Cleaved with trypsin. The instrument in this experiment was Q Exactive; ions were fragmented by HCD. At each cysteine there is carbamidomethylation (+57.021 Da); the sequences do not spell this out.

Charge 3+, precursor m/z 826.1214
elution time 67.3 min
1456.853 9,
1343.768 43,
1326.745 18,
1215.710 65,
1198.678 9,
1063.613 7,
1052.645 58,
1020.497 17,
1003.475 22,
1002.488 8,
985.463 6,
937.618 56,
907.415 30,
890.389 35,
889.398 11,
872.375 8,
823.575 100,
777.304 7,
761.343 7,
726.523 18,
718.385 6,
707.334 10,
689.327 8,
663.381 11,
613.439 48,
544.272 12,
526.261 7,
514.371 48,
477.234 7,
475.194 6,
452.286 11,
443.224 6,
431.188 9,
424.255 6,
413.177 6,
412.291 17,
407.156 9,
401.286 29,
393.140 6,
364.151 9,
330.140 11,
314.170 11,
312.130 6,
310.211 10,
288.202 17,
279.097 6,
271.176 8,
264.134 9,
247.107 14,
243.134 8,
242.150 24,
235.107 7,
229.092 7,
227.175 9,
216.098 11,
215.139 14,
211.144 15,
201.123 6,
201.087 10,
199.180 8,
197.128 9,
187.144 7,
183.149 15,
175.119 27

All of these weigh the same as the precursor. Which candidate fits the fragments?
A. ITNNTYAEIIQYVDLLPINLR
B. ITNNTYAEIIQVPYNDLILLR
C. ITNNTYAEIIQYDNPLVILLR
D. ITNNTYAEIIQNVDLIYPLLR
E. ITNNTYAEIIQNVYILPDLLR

(C)
Matched b and y ions per candidate: 12 for A, 13 for B, 19 for C, 12 for D and 12 for E.

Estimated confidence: 0.99
Assigned peaks:
- y1, 175.119
- y2, 288.202
- y3, 401.286
- y4, 514.371
- y5, 613.439
- y6, 726.523
- y7, 823.575
- y7++, 412.291
- y8, 937.618
- y9, 1052.645
- y10, 1215.710
- y11, 1343.768
- y12, 1456.853
- b2, 215.139
- b4, 443.224
- b5, 544.272
- b6, 707.334
- b8, 907.415
- b9, 1020.497
- y2-NH3, 271.176
- y10-NH3, 1198.678
- y11-NH3, 1326.745
- y11-H2O++, 663.381
- b2-H2O, 197.128
- b5-H2O, 526.261
- b6-H2O, 689.327
- b7-NH3, 761.343
- b8-H2O, 889.398
- b8-NH3, 890.389
- b9-H2O, 1002.488
- b9-NH3, 1003.475
- a2, 187.144
- internal-PL-CO, 183.149
- internal-II-CO, 199.180
- internal-AE, 201.087
- internal-PL, 211.144
- internal-TN, 216.098
- internal-II, 227.175
- internal-NN, 229.092
- internal-YA, 235.107
- internal-IQ, 242.150
- internal-EI, 243.134
- internal-YD, 279.097
- internal-PLV, 310.211
- internal-TNN-H2O, 312.130
- internal-AEI, 314.170
- internal-TNN, 330.140
- internal-YAE, 364.151
- internal-YDN, 393.140
- internal-QYD, 407.156
- internal-NPLV, 424.255
- internal-TNNT, 431.188
- internal-YAEI, 477.234